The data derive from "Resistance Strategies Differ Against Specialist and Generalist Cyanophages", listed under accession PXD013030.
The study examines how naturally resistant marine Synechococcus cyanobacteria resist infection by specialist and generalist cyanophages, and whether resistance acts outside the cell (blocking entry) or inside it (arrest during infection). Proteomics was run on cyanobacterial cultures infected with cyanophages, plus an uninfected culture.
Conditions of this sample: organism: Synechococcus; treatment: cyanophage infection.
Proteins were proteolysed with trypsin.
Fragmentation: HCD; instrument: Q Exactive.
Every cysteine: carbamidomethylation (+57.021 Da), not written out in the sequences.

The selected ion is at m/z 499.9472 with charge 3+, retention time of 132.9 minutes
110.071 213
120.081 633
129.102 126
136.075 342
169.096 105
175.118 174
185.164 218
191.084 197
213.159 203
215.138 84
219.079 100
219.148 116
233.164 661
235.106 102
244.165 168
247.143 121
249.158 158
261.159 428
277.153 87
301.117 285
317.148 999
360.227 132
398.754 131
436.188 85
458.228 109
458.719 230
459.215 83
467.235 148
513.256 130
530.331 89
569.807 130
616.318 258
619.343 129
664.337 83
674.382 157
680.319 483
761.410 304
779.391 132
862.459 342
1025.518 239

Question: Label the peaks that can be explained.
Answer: 244.165 = y2, 530.331 = y5, 674.382 = y7, 761.410 = y8, 862.459 = y9, 1025.518 = y10, 569.807 = y11++, 619.343 = y12++, 261.159 = b2, 360.227 = b3, 129.102 = y1-H2O, 233.164 = a2, 185.164 = internal-VL-CO, 213.159 = internal-VL, 219.148 = internal-FV-CO, 247.143 = internal-FV, 249.158 = internal-LY-CO, 277.153 = internal-LY, 120.081 = immonium F, 136.075 = immonium Y

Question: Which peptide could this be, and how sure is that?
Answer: LFVLYTSGSTGKPK
Assignment confidence: high, 99%

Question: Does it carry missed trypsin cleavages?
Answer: Missed cleavages: none.

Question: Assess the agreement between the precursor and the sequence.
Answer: The m/z should be 499.9486 in theory, so the error is -2.7 ppm.